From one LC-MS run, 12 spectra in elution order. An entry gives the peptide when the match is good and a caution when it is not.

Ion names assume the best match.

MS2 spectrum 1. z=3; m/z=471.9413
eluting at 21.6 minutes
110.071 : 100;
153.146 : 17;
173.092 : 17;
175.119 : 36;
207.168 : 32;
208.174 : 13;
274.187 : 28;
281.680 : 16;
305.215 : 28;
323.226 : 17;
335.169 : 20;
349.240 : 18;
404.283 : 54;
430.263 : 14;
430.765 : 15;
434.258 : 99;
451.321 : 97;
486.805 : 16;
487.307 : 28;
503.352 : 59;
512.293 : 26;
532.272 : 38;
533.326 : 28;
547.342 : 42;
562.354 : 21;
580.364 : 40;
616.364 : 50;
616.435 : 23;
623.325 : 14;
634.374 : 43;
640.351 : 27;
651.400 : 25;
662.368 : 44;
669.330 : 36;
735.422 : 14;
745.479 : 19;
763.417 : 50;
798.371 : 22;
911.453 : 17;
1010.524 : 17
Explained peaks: y1 +R (175.12), y2 +V (274.19), y4 +EE (532.27), y5 +H (669.33), y5++ (335.17), y6 +E (798.37), y7 +L (911.45), y8 +V (1010.52), b1 +(tmtpro)-V (404.28), b2 +V (503.35), b3 +L (616.44), b4 +E (745.48), imm. H (110.07), tag ion (305.22)
Ranked matches:
* (tmtpro)-VVLEHEEVR: 99%
Modifications: a TMTpro tag on the N-terminus
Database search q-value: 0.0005

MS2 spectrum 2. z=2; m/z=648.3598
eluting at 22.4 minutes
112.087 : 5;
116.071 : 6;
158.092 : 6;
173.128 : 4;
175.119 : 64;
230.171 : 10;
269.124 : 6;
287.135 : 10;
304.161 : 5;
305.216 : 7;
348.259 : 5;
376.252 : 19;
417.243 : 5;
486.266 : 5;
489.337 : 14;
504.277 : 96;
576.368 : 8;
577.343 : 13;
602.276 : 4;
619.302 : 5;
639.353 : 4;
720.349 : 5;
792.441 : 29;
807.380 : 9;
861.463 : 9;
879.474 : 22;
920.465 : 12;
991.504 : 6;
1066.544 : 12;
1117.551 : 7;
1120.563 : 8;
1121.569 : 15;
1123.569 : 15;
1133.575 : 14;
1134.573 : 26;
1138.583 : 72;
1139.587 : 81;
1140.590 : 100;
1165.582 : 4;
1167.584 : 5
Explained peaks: y1 +R (175.12), y2 +E (304.16), y3 +I (417.24), y4 +S (504.28), y5 +D (619.30), y6 +T (720.35), y7 +S (807.38), y8 +L (920.47), b1 +(tmtpro)-A (376.25), b2 +L (489.34), b3 +S (576.37), b5 +TD (792.44), b6 +S (879.47), y1-NH3 (158.09), y2-NH3 (287.14), y4-H2O (486.27), y5-NH3 (602.28), b6-H2O (861.46), a1 (348.26), parent-H2O++ (639.35), imm. R-NH3 (112.09), tag ion (305.22)
Ranked matches:
* (tmtpro)-ALSTDSIER: 99%
Modifications: a TMTpro tag on the N-terminus
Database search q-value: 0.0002

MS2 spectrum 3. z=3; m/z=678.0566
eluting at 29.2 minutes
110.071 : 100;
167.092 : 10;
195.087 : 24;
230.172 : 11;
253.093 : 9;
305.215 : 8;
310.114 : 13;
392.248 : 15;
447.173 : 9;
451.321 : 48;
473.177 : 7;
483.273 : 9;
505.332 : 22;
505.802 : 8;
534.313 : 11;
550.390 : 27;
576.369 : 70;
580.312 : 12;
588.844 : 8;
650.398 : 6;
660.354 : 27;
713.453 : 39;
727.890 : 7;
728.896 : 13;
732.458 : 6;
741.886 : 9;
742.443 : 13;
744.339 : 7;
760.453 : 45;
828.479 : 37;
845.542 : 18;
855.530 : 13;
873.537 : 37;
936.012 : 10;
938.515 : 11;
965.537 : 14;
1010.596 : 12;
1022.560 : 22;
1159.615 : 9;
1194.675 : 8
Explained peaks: y1 +K(tmtpro) (451.32), y2 +V (550.39), y3 +Y (713.45), y4 +D (828.48), y5 +H (965.54), y5++ (483.27), y6 +G (1022.56), y7 +H (1159.62), y7++ (580.31), y10++ +PSI (728.90), b1 +(tmtpro)-S (392.25), b2 +L (505.33), b3 +A (576.37), b5 +PS (760.45), b6 +I (873.54), b7 +H (1010.60), b7++ (505.80), b8++ +G (534.31), b10++ +HD (660.35), b11++ +Y (741.89), b5-H2O (742.44), b6-H2O (855.53), a5 (732.46), a6 (845.54), internal HG-CO (167.09), internal HG (195.09), internal HD (253.09), internal GHD (310.11), internal HGHD (447.17), internal GHDY (473.18), imm. H (110.07), tag ion (305.22)
Ranked matches:
* (tmtpro)-SLAPSIHGHDYVK(tmtpro): 99%
Modifications: a TMTpro tag on the N-terminus and a TMTpro tag on K13
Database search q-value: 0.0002

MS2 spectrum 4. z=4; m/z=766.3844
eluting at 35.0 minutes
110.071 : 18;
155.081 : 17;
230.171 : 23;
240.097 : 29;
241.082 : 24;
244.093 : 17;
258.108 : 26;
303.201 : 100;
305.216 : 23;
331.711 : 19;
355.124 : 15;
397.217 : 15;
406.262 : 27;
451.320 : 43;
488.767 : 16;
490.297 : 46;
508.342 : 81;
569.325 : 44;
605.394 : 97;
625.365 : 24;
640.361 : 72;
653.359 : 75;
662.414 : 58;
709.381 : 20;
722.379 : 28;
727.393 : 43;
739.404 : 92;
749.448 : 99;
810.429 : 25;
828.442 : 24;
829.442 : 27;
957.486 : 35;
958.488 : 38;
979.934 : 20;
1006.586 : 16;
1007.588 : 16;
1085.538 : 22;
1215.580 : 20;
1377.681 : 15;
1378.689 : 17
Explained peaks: y1 +K(tmtpro) (451.32), y2 +G (508.34), y3 +P (605.39), y3++ (303.20), y4 +G (662.41), y4++ (331.71), y5 +S (749.45), y8 +TGV (1006.59), b1 +(tmtpro)-T (406.26), b2 +Y (569.33), b3 +A (640.36), b4 +S (727.39), b5 +T (828.44), b6 +E (957.49), b7 +Q (1085.54), b4-H2O (709.38), b5-H2O (810.43), internal GP (155.08), internal EQ-H2O (240.10), internal QD (244.09), internal EQ (258.11), tag ion (305.22), b6 13C (958.49), y8 13C (1007.59)
Ranked matches:
* (tmtpro)-TYASTEQEQDAEENGVTGVSGPGK(tmtpro): 99%
Modifications: a TMTpro tag on the N-terminus and a TMTpro tag on K24
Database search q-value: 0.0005

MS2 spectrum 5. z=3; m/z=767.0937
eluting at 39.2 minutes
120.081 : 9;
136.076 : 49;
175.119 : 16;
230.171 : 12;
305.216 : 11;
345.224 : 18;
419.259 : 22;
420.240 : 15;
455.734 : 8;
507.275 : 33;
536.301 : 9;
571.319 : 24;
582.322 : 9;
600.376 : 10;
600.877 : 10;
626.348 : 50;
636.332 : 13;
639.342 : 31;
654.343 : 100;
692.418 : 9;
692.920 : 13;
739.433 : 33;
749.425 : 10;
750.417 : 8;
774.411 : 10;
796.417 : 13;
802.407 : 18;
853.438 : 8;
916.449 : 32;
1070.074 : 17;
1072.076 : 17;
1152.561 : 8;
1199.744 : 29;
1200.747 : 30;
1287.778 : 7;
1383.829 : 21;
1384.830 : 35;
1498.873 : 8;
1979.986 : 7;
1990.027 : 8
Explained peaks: y1 +R (175.12), y3 +GL (345.22), y5 +PE (571.32), y8 +PVK(tmtpro) (1199.74), y8++ (600.38), y10 +PS (1383.83), y10++ (692.42), b1 +(tmtpro)-N (419.26), b2 +Y (582.32), b3 +G (639.34), b4 +Y (802.41), b5 +N (916.45), a4 (774.41), imm. Y (136.08), tag ion (305.22), y8++ 13C (600.88), y10++ 13C (692.92), y8 13C (1200.75), y10 13C (1384.83)
Ranked matches:
* (tmtpro)-NYGYNPSPVK(tmtpro)PEGLR: 99%
Modifications: a TMTpro tag on the N-terminus and a TMTpro tag on K10
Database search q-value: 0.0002

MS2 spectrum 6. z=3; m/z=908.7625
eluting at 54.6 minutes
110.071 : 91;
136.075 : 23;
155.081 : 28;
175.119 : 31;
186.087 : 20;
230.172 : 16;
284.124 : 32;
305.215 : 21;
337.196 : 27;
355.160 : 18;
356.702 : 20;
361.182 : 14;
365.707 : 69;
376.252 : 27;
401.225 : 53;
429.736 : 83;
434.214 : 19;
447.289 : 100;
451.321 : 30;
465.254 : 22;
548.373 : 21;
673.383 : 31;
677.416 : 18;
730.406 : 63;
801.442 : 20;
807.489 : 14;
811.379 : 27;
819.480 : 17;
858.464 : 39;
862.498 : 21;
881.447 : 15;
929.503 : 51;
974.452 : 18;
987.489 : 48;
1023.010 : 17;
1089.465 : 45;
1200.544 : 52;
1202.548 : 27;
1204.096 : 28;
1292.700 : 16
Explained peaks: y1 +R (175.12), y7 (811.38), y9 +YD (1089.47), y10 +I (1202.55), b4 (677.42), b7 +GGA (862.50), internal GGA (186.09), imm. H (110.07), imm. Y (136.08), tag ion (305.22)
Ranked matches:
* (tmtpro)-TATVGGAMM(ox)GSTHIYDMSTVMSR: 45%
* (tmtpro)-TATVGGAM(ox)MGSTHIYDMSTVMSR: 45%
Positional isomers that this scan does not fully resolve.

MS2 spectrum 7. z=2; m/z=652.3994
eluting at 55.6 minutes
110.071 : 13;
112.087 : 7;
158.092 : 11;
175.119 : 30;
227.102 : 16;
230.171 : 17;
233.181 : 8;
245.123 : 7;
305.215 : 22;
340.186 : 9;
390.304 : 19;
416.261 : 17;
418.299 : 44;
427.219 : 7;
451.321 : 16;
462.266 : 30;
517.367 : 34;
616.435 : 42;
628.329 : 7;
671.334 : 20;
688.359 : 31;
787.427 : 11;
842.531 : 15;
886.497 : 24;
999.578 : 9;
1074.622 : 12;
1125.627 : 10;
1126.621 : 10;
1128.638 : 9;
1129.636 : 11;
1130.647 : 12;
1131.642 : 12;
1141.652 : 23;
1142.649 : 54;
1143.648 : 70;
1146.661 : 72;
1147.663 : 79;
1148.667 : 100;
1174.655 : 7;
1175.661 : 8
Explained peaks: y1 +R (175.12), y4 +LSS (462.27), y6 +PE (688.36), y7 +V (787.43), y8 +V (886.50), b1 +(tmtpro)-L (418.30), b2 +V (517.37), b3 +V (616.44), b5 +PE (842.53), y1-NH3 (158.09), y2-NH3 (245.12), y6-NH3 (671.33), a1 (390.30), internal PEL (340.19), internal PELS (427.22), imm. R-NH3 (112.09), tag ion (305.22)
Ranked matches:
* (tmtpro)-LVVPELSSR: 99%
Modifications: a TMTpro tag on the N-terminus
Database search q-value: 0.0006

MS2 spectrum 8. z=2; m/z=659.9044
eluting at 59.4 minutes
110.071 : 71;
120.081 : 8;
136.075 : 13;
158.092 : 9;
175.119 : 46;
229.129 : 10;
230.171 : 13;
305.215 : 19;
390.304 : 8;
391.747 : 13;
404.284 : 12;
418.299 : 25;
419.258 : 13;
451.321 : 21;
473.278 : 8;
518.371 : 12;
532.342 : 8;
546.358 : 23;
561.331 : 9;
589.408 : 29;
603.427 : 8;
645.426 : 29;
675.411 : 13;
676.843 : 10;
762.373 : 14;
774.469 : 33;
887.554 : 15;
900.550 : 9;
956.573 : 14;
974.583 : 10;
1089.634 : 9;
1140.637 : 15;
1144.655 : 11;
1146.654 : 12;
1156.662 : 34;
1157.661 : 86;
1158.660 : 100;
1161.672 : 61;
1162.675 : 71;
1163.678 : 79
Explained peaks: y1 +R (175.12), y8 (900.55), b1 +(tmtpro)-N (419.26), b2 +L (532.34), b4 +EL (774.47), b5 +L (887.55), b6 +S (974.58), y1-NH3 (158.09), y2-NH3 (229.13), b6-H2O (956.57), tag ion (305.22)
Ranked matches:
* (tmtpro)-NLELLSVAR: 95%
Modifications: a TMTpro tag on the N-terminus
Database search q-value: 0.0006

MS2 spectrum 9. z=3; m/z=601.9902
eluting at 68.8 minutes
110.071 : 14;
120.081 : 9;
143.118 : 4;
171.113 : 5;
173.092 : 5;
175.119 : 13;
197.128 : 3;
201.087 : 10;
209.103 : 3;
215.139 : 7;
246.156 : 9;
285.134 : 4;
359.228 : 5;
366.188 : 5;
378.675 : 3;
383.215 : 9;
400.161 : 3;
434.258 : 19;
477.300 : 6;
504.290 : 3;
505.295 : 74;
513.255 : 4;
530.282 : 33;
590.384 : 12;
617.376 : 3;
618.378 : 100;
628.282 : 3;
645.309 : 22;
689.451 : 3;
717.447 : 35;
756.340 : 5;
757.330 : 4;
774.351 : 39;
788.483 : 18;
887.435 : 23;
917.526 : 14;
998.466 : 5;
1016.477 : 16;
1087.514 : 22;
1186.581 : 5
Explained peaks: y1 +R (175.12), y2 +A (246.16), y3 +H (383.22), y4 +F (530.28), y5 +D (645.31), y6 +E (774.35), y7 +I (887.44), y8 +E (1016.48), y9 +A (1087.51), y10 +V (1186.58), b1 +(tmtpro)-E (434.26), b2 +A (505.30), b3 +I (618.38), b4 +V (717.45), b5 +A (788.48), b6 +E (917.53), y3-NH3 (366.19), y4-NH3 (513.26), y5-NH3 (628.28), y6-H2O (756.34), y6-NH3 (757.33), y6-H2O++ (378.68), y8-H2O (998.47), a2 (477.30), a3 (590.38), a4 (689.45), internal VA-CO (143.12), internal VA (171.11), internal AE-CO (173.09), internal AE (201.09), internal HA (209.10), internal FH (285.13), internal DFH (400.16), imm. H (110.07), imm. F (120.08)
Ranked matches:
* (tmtpro)-EAIVAEIEDFHAR: 99%
Modifications: a TMTpro tag on the N-terminus
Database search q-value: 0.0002

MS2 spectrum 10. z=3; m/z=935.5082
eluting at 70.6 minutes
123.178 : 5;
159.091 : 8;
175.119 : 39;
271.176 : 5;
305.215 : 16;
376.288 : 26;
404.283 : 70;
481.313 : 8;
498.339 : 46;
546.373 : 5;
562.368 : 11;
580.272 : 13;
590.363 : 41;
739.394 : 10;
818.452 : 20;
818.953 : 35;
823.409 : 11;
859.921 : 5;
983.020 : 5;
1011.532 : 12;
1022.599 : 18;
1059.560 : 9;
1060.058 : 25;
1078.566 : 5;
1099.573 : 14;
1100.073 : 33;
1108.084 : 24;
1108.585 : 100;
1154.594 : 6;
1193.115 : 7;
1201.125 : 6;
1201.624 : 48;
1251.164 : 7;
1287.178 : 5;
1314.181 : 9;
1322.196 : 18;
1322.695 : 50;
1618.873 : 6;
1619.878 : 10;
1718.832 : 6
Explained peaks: y1 +R (175.12), y4 +PLL (498.34), y9 (1022.60), y14++ (818.45), y19++ (1059.56), y20++ +P (1108.08), y21++ +W (1201.13), b1 +(tmtpro)-V (404.28), b2 +W (590.36), y2-NH3 (271.18), y4-NH3 (481.31), y14-NH3 (1618.87), y20-NH3++ (1099.57), a1 (376.29), a2 (562.37), internal PPGAQE (580.27), imm. W (159.09), tag ion (305.22), y14++ 13C (818.95), y20-NH3++ 13C (1100.07), y14-NH3 13C (1619.88)
Ranked matches:
* (tmtpro)-VWPPGAQEPC(cam)TVRPAQVEPLLR: 90%
Modifications: a TMTpro tag on the N-terminus and carbamidomethylation on C10
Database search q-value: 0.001

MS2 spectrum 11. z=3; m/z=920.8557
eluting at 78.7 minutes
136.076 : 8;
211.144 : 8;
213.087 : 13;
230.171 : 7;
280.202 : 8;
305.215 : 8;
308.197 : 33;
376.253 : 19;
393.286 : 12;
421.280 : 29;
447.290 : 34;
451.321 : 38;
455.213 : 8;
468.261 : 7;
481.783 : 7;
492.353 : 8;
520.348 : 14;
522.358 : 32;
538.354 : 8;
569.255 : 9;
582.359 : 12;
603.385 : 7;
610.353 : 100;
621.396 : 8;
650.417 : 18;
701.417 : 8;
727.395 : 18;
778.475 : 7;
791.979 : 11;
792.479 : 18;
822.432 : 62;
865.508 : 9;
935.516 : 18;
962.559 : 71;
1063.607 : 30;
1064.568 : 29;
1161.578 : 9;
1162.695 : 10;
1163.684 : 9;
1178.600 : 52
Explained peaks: y1 +K(tmtpro) (451.32), y2 +A (522.36), y3 +Q (650.42), y4 +Q (778.48), y5 +S (865.51), y6 +P (962.56), y6++ (481.78), y7 +T (1063.61), y12++ (791.98), b1 +(tmtpro)-A (376.25), b2 +A (447.29), b3 +Y (610.35), b5 +PD (822.43), b6 +L (935.52), b7 +E (1064.57), b8 +N (1178.60), b8-NH3 (1161.58), a3 (582.36), internal PL (211.14), internal PD (213.09), internal PPL (308.20), internal PPLL (421.28), internal PDLE (455.21), internal PPLLV (520.35), internal PDLEN (569.26), internal PPLLVT (621.40), imm. Y (136.08), tag ion (305.22), y12++ 13C (792.48)
Ranked matches:
* (tmtpro)-AAYPDLENPPLLVTPSQQAK(tmtpro): 99%
Modifications: a TMTpro tag on the N-terminus and a TMTpro tag on K20
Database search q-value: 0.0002

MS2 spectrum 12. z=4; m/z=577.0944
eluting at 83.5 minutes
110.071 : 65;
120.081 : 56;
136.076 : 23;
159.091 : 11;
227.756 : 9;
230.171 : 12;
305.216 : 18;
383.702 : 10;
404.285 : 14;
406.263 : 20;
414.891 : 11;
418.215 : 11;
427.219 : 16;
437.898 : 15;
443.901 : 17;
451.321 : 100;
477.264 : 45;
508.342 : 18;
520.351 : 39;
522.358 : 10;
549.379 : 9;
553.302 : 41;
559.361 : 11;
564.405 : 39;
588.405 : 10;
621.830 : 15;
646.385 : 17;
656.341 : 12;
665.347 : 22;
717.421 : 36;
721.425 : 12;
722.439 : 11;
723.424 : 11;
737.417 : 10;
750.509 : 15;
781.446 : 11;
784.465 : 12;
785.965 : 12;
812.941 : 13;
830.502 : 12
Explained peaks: y1 +K(tmtpro) (451.32), y2 +L (564.41), y4 +SV (750.51), b2 +(tmtpro)-GD (477.26), b7++ (553.30), b8++ +H (621.83), b8+++ (414.89), b9++ +S (665.35), b9+++ (443.90), b9-H2O++ (656.34), b12-H2O++ (812.94), imm. H (110.07), imm. F (120.08), tag ion (305.22)
Ranked matches:
* (tmtpro)-GDVREPFHSILSVLK(tmtpro): 99%
Modifications: a TMTpro tag on the N-terminus and a TMTpro tag on K15
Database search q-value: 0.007

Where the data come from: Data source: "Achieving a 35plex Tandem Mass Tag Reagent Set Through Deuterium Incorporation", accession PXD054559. The material is from Homo sapiens. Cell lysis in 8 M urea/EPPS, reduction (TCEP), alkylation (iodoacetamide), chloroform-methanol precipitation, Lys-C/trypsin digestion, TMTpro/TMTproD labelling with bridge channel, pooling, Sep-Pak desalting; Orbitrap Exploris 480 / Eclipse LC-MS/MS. Experimental condition: material: cells. The protease here was trypsin. Fragmentation: HCD.